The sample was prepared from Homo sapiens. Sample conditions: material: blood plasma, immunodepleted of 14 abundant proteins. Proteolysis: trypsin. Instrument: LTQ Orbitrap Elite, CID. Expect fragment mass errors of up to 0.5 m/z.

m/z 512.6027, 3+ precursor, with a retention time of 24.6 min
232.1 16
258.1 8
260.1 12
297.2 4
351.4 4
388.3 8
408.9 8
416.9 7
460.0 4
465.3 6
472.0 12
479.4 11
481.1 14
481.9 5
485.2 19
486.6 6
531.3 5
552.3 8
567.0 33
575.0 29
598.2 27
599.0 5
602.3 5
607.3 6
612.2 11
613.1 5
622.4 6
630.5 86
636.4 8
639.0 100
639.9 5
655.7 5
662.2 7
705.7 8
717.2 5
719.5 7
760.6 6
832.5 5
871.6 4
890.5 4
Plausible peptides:
1) C[Carbamidomethyl]VQSTKPSLM[Oxidation]IQK - 80%
2) C[Carbamidomethyl]VQSTKP[Oxidation]SLMIQK - 10%
Protein: Apolipoprotein B-100 (APOB, P04114)
Protein's organism: Homo sapiens
Observed mass: 1534.786 Da
Fragment assignments, assuming the first: a2 232.1, y2-NH3 258.1, b2 260.1, y7++ 416.9, y8-H2O++ 472.0, y8++ 481.1, y9++ 531.3, y10++ or b10++ 575.0, y5-H2O or y11-NH3++ 630.5, y11++ 639.0, y7 832.5